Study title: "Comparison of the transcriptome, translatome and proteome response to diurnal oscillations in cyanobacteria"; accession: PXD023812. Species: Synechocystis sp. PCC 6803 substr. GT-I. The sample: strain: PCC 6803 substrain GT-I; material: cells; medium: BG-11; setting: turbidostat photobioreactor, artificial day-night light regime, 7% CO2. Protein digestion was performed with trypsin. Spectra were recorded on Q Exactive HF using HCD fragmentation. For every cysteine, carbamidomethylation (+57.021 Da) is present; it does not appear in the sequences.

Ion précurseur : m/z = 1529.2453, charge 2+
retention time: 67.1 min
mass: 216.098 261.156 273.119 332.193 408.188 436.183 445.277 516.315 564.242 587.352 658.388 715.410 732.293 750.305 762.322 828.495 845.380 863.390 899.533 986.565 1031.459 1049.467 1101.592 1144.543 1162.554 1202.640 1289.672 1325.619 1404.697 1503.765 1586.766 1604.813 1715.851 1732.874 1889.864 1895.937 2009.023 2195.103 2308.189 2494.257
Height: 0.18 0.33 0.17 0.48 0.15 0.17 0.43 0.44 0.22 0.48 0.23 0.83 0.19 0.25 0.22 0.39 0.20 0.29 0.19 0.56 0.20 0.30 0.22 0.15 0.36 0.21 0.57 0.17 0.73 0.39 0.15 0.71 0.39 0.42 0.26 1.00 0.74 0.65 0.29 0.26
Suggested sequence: SQGYQN(deam)ALWLYQTVDSTDSALGAAALANK
Conf.: 95%
Lower-ranked matches: none close
Calculated monoisotopic mass: 3056.4727 Da | Precursor mass error: +1.1 ppm | Explained intensity: 96% | Bond coverage: 25 of 28 | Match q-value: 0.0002 | Source protein: Slr1590 protein (slr1590, P72968) | Neutral mass: 3056.476 Da | Residues the ladder does not order: S1-Q2, N6-A7, N28-K29
Matched peaks: b2 at 216.098, y2 at 261.156, b3 at 273.119, y3 at 332.193, a4 at 408.188, b4 at 436.183, y4 at 445.277, y5 at 516.315, b5 at 564.242, y6 at 587.352, y7 at 658.388, y8 at 715.410, b7-H2O at 732.293, b7 at 750.305, y9 at 828.495, b8-H2O at 845.380, b8 at 863.390, y10 at 899.533, y11 at 986.565, b9-H2O at 1031.459, b9 at 1049.467, y12 at 1101.592, b10-H2O at 1144.543, b10 at 1162.554, y13 at 1202.640, y14 at 1289.672, b11 at 1325.619, y15 at 1404.697, y16 at 1503.765, y17 at 1604.813, y18-NH3 at 1715.851, y18 at 1732.874, y19 at 1895.937, y20 at 2009.023, y21 at 2195.103, y22 at 2308.189, y24 at 2494.257